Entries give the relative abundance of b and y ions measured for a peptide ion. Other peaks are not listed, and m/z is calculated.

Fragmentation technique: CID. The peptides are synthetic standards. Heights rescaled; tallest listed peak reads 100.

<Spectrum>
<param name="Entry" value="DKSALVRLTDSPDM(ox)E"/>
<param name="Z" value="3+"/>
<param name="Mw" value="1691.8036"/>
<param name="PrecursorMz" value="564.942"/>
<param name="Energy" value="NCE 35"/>
<mass>773.383 593.825 594.208 699.865 550.309 507.176 492.795 295.096 642.351 385.730 709.234 442.272 410.123 923.366 725.348 646.314 770.452 244.129 810.282 589.772 614.351 540.237 1099.611 402.198 681.832 307.679 331.161 1079.467 789.396 883.536 166.084 984.584 1186.643 258.145 1291.620</mass>
<rel_int>100 43 36 31 14 14 9 6 6 5 2 2 1 1 1 1 1 1 1 1 1 1 1 1 1 1 1 1 1 1 1 1 1 1 1</rel_int>
<label>"b14(2+)" "b11(2+)" "y5" "b13(2+)" "b10(2+)" "y4" "b9(2+)" "y2" "b12(2+)" "b7(2+)" "y6" "b8(2+)" "y3" "y8" "y13(2+)" "y11(2+)" "b7" "b2" "y7" "y10(2+)" "b6" "y9(2+)" "b10" "b4" "y12(2+)" "b6(2+)" "b3" "y9" "y14(2+)" "b8" "b3(2+)" "b9" "b11" "b5(2+)" "y11"</label>
</Spectrum>

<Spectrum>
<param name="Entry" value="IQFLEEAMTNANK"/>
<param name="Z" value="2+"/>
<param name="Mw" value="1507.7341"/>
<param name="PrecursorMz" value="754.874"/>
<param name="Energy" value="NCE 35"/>
<mass>1267.599 1007.446 878.404 678.324 547.283 1120.530 962.465 831.425 631.345 446.236 389.218 242.150 1063.513 1248.593 502.302 698.332 261.156 1362.636 749.361 634.303 1177.556 332.193 560.769 760.388 504.227 1395.657</mass>
<rel_int>100 53 50 42 38 34 30 30 28 26 25 20 17 16 13 12 11 11 10 8 6 5 3 3 2 1</rel_int>
<label>"y11" "y9" "y8" "y6" "y5" "y10" "b8" "b7" "b5" "y4" "b3" "b2" "b9" "b11" "b4" "y12(2+)" "y2" "b12" "y7" "y11(2+)" "b10" "y3" "y10(2+)" "b6" "y9(2+)" "y12"</label>
</Spectrum>

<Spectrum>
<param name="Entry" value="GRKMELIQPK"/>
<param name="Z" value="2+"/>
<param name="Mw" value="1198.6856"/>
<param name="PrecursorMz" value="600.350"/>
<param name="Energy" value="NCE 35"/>
<mass>956.535 828.476 244.166 527.297 986.570 715.392 372.224 485.308 571.839 727.435 493.789 858.475 358.200 214.130 414.742 473.265 342.225 1053.587 301.658 364.221 602.308</mass>
<rel_int>100 30 28 6 5 5 4 3 2 2 2 2 2 1 1 1 1 1 1 1 1</rel_int>
<label>"b8" "b7" "y2" "b9(2+)" "y8" "b6" "y3" "y4" "y9(2+)" "y6" "y8(2+)" "y7" "b6(2+)" "b2" "b7(2+)" "b4" "b3" "b9" "b5(2+)" "y6(2+)" "b5"</label>
</Spectrum>

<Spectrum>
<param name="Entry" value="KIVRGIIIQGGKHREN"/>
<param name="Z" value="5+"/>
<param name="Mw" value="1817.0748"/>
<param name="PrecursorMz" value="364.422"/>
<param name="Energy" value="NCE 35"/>
<mass>399.204 390.776 447.318 463.234 341.234 341.255 342.183 346.853 334.234 309.158 555.263 384.548 519.667 519.776 266.472 497.356 421.947 418.204 441.249 526.306 370.694 228.458 278.135 242.186 511.348 249.182 780.545 262.103 133.061 260.853 379.249 493.283 667.461 422.242 223.159 576.318 171.131 185.464 554.377 166.457 564.001 568.369 740.380 360.241 778.997 683.358 797.401 845.497 632.417 632.860 739.421</mass>
<rel_int>100 100 75 65 19 19 19 13 11 10 7 7 4 4 4 3 3 3 2 2 2 2 2 2 2 2 1 1 1 1 1 1 1 1 1 1 1 1 1 1 1 1 1 1 1 1 1 1 1 1 1</rel_int>
<label>"y7(2+)" "b7(2+)" "b8(2+)" "y8(2+)" "b9(3+)" "b3" "y5(2+)" "y9(3+)" "b6(2+)" "y8(3+)" "y4" "y10(3+)" "b14(3+)" "y9(2+)" "y7(3+)" "b4" "b12(3+)" "y3" "y12(3+)" "y14(3+)" "y6(2+)" "y5(3+)" "y4(2+)" "b2" "b9(2+)" "b4(2+)" "b7" "y2" "y1" "b7(3+)" "b11(3+)" "y13(3+)" "b6" "y11(3+)" "b6(3+)" "y10(2+)" "b3(2+)" "b5(3+)" "b5" "b4(3+)" "y15(3+)" "b11(2+)" "y6" "b10(3+)" "b14(2+)" "y5" "y7" "y15(2+)" "b12(2+)" "y11(2+)" "y13(2+)"</label>
</Spectrum>

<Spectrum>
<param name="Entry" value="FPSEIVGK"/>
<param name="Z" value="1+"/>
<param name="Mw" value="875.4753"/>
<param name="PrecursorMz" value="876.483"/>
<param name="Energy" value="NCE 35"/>
<mass>673.356 574.287 632.361 730.377 416.287 461.203 545.329 729.414 303.203 332.160 245.128</mass>
<rel_int>100 64 35 33 25 23 19 17 14 3 1</rel_int>
<label>"b6" "b5" "y6" "b7" "y4" "b4" "y5" "y7" "y3" "b3" "b2"</label>
</Spectrum>